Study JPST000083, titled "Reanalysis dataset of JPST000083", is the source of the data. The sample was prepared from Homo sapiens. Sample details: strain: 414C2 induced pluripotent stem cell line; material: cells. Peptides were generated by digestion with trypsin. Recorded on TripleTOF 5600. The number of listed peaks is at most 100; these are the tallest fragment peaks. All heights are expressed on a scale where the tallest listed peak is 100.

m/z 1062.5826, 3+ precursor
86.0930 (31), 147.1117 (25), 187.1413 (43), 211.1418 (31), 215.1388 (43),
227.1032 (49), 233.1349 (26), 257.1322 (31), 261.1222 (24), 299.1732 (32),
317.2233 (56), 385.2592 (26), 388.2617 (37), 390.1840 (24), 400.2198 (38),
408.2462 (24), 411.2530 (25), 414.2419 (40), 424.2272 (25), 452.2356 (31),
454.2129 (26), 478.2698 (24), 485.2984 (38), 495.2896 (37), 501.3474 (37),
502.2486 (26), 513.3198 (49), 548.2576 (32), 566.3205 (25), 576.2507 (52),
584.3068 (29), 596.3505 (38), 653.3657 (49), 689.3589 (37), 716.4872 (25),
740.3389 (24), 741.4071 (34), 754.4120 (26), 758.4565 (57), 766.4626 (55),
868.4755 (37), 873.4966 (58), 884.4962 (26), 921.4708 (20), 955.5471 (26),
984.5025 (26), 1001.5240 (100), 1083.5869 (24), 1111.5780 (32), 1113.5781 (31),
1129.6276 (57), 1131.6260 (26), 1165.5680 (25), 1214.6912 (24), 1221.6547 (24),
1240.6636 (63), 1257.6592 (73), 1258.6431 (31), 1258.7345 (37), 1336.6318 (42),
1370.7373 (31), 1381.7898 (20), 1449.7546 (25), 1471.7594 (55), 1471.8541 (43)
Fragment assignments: 147.1117 -> y1+ | 317.2233 -> y3+ | 388.2617 -> y4+ | 501.3474 -> y5+ | 758.4565 -> y7+ | 1001.5240 -> y9+ | 1257.6592 -> y11+ | 1370.7373 -> y12+ | 1471.7594 -> y13+ | 215.1388 -> b2+ | 414.2419 -> b4+ | 1214.6912 -> b12+ | 741.4071 -> y7-NH3+ | 984.5025 -> y9-NH3+ | 1111.5780 -> y10-H2O+ | 495.2896 -> b5-H2O+ | 566.3205 -> b6-H2O+ | 653.3657 -> b7-H2O+ | 766.4626 -> b8-H2O+ | 868.4755 -> b9-NH3+ | 1083.5869 -> b11-H2O+ | 187.1413 -> a2+ | 299.1732 -> int. AQV | 400.2198 -> int. TAQV
Candidate: LTAQVASLTSELTTLNATIQQQDQELAGLK - 90%
Modified residues: none
Backbone bonds with an ion: 12 of 29
Protein match: Nuclear mitotic apparatus protein 1 (NUMA1, Q14980)
Residues: 496-525
Taxon: Homo sapiens